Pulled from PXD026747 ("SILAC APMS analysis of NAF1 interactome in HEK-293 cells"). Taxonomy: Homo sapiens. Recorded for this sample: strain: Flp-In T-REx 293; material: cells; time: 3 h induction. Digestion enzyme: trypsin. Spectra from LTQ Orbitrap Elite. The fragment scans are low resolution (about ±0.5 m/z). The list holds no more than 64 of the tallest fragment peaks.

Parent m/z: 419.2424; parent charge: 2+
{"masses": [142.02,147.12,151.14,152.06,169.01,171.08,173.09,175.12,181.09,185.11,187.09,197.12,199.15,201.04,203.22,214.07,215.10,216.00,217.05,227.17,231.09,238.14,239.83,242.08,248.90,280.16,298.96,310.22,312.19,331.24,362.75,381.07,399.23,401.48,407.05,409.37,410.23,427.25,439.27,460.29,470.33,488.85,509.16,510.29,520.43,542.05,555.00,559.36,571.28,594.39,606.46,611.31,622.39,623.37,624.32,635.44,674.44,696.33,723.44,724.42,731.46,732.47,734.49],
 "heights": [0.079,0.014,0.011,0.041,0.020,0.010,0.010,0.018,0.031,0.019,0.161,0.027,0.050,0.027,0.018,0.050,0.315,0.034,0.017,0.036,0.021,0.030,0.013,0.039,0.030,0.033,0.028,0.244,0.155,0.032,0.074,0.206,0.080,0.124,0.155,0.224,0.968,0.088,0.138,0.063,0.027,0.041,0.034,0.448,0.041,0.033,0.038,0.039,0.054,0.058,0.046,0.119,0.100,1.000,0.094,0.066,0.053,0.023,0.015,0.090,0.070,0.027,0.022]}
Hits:
1) LTIAEER[Label:13C(6)]: very high
Mods: a heavy SILAC label on R7; Theoretical neutral mass: 836.4699 Da; Mass error: +0.4 ppm; Backbone bonds with an ion: 5 of 6; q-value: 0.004; Observed mass: 836.470 Da
Assignments:
m/z 181.09: y1
m/z 187.09: a2
m/z 197.12: b2-H2O
m/z 215.10: b2
m/z 310.22: y2 or b3-H2O
m/z 312.19: y5++
m/z 362.75: y6++
m/z 399.23: b4
m/z 410.23: prec-H2O++
m/z 439.27: y3
m/z 510.29: y4
m/z 623.37: y5
m/z 624.32: y5 isotope
m/z 724.42: y6